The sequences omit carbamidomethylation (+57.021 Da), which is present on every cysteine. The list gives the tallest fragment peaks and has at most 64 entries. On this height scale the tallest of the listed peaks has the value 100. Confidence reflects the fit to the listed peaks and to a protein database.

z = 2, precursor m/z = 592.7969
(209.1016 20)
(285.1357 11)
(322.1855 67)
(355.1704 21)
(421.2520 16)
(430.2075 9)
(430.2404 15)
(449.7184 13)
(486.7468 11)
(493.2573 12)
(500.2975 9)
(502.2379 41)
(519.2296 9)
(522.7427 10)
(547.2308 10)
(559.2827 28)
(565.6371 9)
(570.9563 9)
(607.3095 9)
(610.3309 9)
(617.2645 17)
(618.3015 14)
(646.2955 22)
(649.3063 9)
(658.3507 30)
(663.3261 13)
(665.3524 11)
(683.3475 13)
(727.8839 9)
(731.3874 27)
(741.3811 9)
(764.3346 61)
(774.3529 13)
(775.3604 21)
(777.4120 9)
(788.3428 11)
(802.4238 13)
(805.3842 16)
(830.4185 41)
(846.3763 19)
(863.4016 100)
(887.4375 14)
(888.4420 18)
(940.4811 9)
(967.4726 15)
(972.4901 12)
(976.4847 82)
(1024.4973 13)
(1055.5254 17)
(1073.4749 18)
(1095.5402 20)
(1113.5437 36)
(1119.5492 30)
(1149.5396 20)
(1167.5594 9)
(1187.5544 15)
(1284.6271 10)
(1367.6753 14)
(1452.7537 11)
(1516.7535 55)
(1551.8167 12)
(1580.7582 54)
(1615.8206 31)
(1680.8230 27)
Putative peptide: AHIVFDFHQA - very likely
PTMs: none
Chemical formula: C56H77N15O14
Matched intensity: 44%
Backbone bonds with an ion: 9 of 9
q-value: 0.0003
Precursor neutral mass: 1183.579 Da
Peak identities: 209.10 -> b2, 285.14 -> FH internal, 322.19 -> b3, 355.17 -> y3, 421.25 -> b4, 502.24 -> y4, 547.23 -> FDFH internal, 617.26 -> y5, 683.35 -> b6, 764.33 -> y6, 802.42 -> a7, 830.42 -> b7, 846.38 -> y7-NH3, 863.40 -> y7, 967.47 -> b8, 976.48 -> y8, 1095.54 -> b9, 1113.54 -> y9

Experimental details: The sample is from Mus musculus. Sample conditions: treatment: proximity-dependent biotinylation of Lima1 interactors; extract: anti-biotin antibody enrichment of biotinylated peptides. Peptides were generated by digestion with trypsin. The experiment used timsTOF Pro as its mass spectrometer. The peak lists were processed by MaxQuant, which moves fragments of known charge to their 1+ m/z.